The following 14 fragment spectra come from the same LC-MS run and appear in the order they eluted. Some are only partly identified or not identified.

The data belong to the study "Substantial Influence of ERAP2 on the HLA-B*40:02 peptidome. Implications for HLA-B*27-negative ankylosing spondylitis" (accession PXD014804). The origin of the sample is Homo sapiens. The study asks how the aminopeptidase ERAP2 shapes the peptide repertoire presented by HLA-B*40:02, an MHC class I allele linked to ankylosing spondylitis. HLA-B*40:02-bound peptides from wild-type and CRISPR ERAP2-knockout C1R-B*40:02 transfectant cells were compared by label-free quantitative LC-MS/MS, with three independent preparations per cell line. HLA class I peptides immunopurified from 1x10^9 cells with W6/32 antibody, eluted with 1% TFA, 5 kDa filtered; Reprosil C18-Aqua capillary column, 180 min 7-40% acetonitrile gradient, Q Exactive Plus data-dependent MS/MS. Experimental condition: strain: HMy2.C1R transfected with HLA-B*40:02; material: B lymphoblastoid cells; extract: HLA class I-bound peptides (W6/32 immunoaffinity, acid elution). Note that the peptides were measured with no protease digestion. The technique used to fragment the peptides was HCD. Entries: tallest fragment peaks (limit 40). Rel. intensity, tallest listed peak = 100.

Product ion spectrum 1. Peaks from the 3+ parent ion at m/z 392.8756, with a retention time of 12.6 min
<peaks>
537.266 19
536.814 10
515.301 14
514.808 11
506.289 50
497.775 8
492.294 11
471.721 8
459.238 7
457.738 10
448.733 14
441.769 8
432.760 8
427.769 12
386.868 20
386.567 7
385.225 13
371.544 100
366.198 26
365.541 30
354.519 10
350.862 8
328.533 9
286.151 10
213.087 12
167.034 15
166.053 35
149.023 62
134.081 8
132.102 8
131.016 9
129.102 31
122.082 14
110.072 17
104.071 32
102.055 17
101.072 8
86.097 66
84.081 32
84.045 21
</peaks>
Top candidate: REARQKLEM[+15.9949]
Match confidence: more likely than not, 75%
Runners-up: something else (less likely, 25%)
Marked peaks: 371.544 [prec-CH4SO+++], 86.097 [imm(L/I)], 506.289 [b8++], 166.053 [y1+], 84.081 [imm(K-NH3)], 84.045 [imm(E-H2O)], 102.055 [imm(E)], 385.225 [b6++], 286.151 [b2+], 441.769 [b7++], 101.072 [imm(Q)], 432.760 [b7-H2O++], 497.775 [b8-NH3++]

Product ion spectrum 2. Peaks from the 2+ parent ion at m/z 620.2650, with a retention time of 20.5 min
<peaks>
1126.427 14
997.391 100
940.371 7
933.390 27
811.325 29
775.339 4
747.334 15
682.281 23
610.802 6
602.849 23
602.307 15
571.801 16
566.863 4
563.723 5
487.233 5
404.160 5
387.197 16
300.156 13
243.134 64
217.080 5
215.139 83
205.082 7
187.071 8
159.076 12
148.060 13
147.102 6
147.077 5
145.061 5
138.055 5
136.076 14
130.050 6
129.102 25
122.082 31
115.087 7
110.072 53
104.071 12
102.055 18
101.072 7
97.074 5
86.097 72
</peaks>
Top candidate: LEGEESRM[+15.9949]SGE
Match confidence: almost certain, 98%
Marked peaks: 997.391 [y9+], 215.139 [a2+], 86.097 [imm(L/I)], 243.134 [b2+], 811.325 [y7+], 933.390 [y9-CH4SO+], 682.281 [y6+], 102.055 [imm(E)], 1126.427 [y10+], 300.156 [b3+], 148.060 [y1+], 187.071 [y2-H2O+], 205.082 [y2+], 940.371 [y8+], 130.050 [y1-H2O+], 145.061 [int SG], 217.080 [int ES], 563.723 [y10++]

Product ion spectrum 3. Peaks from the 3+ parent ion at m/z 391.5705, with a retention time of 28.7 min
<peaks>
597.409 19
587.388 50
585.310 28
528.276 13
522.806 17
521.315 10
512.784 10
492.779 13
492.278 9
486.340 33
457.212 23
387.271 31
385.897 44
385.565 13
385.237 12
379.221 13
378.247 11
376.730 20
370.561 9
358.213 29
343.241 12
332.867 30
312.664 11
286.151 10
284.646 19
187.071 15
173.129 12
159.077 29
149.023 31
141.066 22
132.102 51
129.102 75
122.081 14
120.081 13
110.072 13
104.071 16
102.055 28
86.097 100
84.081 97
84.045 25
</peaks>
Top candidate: KETTNLVRVL
Match confidence: highly likely, 85%
Runners-up: something else (less likely, 15%)
Protein match: WD and tetratricopeptide repeats protein 1 (WDTC1, Q8N5D0)
Marked peaks: 86.097 [imm(L/I)], 84.081 [imm(K-NH3)], 132.102 [y1+], 385.897 [prec-NH3+++], 486.340 [y4+], 387.271 [y3+], 102.055 [imm(E)], 84.045 [imm(E-H2O)], 522.806 [y9++], 385.565 [prec-H2O+++]

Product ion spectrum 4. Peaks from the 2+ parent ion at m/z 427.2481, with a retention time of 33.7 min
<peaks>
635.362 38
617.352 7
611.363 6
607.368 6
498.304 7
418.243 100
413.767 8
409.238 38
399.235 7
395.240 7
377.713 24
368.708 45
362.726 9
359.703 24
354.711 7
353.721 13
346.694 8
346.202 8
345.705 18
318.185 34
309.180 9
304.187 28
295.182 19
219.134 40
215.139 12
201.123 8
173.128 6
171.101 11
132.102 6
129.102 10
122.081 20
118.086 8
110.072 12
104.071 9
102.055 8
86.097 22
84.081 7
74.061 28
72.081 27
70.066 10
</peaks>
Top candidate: none found

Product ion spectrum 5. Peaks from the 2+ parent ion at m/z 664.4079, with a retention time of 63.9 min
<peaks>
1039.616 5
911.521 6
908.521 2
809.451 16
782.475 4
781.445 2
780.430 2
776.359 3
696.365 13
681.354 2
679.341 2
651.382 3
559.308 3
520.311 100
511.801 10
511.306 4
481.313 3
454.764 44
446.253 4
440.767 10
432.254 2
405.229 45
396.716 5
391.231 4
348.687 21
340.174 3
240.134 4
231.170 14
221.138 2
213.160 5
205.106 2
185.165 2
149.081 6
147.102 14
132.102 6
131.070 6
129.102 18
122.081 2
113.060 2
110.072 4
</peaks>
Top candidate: no confident match

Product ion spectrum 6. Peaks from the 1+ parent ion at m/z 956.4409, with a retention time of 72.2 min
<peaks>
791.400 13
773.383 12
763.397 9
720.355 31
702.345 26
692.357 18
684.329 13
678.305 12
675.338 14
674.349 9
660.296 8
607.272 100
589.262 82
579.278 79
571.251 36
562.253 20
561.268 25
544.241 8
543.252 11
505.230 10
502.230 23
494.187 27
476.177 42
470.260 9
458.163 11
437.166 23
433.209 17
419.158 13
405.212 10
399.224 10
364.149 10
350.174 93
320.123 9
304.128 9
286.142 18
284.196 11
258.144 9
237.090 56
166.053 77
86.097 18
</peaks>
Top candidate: SSFDGIIAM[+15.9949]
Match confidence: almost certain, 98%
Protein match: Transcription elongation factor SPT4 (SUPT4H1, P63272)
Marked peaks: 607.272 [b6+], 350.174 [y3+], 589.262 [b6-H2O+], 579.278 [a6+], 166.053 [y1+], 237.090 [y2+], 476.177 [b5-H2O+], 720.355 [b7+], 494.187 [b5+], 702.345 [b7-H2O+], 437.166 [b4+], 692.357 [a7+], 86.097 [imm(L/I)], 286.142 [int DGI], 433.209 [int FDGI], 419.158 [b4-H2O+], 791.400 [b8+], 773.383 [b8-H2O+], 284.196 [int GII], 399.224 [int DGII], 320.123 [int FDG], 763.397 [a8+]

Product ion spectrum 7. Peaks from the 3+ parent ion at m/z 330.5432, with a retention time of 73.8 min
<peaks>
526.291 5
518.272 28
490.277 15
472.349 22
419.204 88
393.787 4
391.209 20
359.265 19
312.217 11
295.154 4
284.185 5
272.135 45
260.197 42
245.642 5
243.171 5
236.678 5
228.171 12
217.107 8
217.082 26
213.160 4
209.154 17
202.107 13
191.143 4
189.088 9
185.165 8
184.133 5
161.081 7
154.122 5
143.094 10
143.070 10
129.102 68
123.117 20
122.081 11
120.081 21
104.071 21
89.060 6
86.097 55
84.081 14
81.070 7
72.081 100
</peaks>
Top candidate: RDFVLVKL
Match confidence: highly likely, 90%
Protein match: Histone acetyltransferase type B catalytic subunit (HAT1, O14929)
Marked peaks: 72.081 [imm(V)], 419.204 [b3+], 86.097 [imm(L/I)], 272.135 [b2+], 260.197 [y2+], 518.272 [b4+], 472.349 [y4+], 120.081 [imm(F)], 391.209 [a3+], 359.265 [y3+], 490.277 [a4+], 84.081 [imm(K-NH3)], 228.171 [int VK], 185.165 [int VL-CO], 236.678 [y4++], 243.171 [y2-NH3+], 213.160 [int VL], 191.143 [y5+++]

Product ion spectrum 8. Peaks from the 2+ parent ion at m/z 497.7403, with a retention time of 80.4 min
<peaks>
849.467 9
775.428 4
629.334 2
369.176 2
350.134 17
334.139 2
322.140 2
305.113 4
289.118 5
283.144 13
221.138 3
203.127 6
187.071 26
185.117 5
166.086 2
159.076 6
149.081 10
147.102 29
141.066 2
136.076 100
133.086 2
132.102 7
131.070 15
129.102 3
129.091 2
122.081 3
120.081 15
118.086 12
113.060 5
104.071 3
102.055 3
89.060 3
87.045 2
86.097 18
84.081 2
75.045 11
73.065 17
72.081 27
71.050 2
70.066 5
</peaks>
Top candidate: no peptide assigned

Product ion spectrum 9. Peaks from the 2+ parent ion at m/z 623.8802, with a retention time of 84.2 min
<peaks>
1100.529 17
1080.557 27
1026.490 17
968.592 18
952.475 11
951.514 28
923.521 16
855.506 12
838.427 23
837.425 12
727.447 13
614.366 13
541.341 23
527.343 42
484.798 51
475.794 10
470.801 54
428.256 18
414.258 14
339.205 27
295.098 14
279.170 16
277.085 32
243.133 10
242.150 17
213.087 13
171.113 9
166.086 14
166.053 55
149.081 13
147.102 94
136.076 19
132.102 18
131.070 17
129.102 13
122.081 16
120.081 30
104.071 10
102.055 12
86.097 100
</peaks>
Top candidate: RETKVLGALLF
Match confidence: highly likely, 90%
Protein match: Trafficking protein particle complex subunit 5 (TRAPPC5, Q8IUR0)
Marked peaks: 86.097 [imm(L/I)], 484.798 [b9++], 120.081 [imm(F)], 541.341 [b10++], 968.592 [b9+], 428.256 [b8++], 242.150 [int LGA], 279.170 [y2+], 166.086 [y1+], 727.447 [b6+], 614.366 [b5+], 855.506 [b8+], 102.055 [imm(E)], 475.794 [b9-H2O++]

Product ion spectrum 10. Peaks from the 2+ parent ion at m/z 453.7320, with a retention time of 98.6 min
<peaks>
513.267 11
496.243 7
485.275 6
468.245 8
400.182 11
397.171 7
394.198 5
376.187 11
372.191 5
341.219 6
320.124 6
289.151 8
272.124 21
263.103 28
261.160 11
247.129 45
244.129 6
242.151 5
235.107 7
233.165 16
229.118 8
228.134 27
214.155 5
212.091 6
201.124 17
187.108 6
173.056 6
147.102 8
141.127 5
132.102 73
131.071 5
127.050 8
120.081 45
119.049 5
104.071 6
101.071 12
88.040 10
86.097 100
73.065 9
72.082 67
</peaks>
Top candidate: GDVQLFDL
Match confidence: highly likely, 95%
Protein match: Cytoplasmic dynein 2 intermediate chain 2 (DYNC2I2, Q96EX3)
Marked peaks: 86.097 [imm(L/I)], 132.102 [y1+], 72.082 [imm(V)], 247.129 [y2+], 120.081 [imm(F)], 263.103 [int FD], 228.134 [int VQ], 272.124 [b3+], 233.165 [int LF-CO], 101.071 [imm(Q)], 261.160 [int LF], 376.187 [y3-H2O+], 400.182 [b4+], 513.267 [b5+], 88.040 [imm(D)], 229.118 [y2-H2O+], 235.107 [int FD-CO], 496.243 [b5-NH3+], 244.129 [a3+], 173.056 [b2+], 341.219 [int VQL], 485.275 [a5+], 214.155 [int QL-CO], 394.198 [y3+], 372.191 [a4+], 242.151 [int QL]

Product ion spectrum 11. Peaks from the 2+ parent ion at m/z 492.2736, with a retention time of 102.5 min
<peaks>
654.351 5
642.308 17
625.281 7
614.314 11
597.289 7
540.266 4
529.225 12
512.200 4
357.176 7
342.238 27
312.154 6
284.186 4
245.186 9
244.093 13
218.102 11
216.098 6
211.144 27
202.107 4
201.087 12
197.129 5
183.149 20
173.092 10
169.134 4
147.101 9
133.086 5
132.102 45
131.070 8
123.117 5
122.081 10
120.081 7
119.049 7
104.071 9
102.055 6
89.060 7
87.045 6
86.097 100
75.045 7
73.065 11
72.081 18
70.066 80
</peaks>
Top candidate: NELDGIPLI
Match confidence: highly likely, 95%
Protein match: Ataxin-10 (ATXN10, Q9UBB4)
Marked peaks: 86.097 [imm(L/I)], 70.066 [imm(P)], 132.102 [y1+], 211.144 [int IP], 342.238 [y3+], 183.149 [int IP-CO], 642.308 [b6+], 244.093 [b2+], 529.225 [b5+], 614.314 [a6+], 245.186 [y2+], 357.176 [b3+], 625.281 [b6-NH3+], 102.055 [imm(E)], 216.098 [a2+], 512.200 [b5-NH3+]

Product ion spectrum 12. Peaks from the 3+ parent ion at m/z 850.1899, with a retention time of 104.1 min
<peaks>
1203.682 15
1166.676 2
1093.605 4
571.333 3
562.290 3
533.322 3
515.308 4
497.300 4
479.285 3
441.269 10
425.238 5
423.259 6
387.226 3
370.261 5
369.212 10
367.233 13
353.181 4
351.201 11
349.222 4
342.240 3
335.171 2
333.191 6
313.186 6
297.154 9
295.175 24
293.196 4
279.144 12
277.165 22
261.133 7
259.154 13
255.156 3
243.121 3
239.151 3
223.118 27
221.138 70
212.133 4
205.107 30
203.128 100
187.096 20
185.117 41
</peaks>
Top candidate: unknown

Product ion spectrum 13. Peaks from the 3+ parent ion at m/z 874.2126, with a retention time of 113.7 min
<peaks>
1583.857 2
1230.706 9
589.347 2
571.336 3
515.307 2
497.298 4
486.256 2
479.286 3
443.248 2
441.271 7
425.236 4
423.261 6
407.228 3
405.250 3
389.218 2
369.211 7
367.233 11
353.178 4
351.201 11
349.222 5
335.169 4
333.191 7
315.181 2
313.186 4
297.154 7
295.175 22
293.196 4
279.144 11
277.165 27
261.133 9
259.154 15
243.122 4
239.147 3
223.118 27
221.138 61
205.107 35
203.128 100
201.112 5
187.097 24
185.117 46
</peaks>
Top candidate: no reliable match

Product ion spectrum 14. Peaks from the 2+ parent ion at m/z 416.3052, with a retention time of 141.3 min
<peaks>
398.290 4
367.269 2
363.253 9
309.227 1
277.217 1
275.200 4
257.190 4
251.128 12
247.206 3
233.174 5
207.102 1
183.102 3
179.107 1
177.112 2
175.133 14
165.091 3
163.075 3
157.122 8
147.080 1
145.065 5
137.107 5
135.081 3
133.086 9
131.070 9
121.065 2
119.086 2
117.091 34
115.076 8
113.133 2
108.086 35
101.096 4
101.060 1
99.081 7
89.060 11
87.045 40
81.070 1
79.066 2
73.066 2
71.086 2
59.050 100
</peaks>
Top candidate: not identified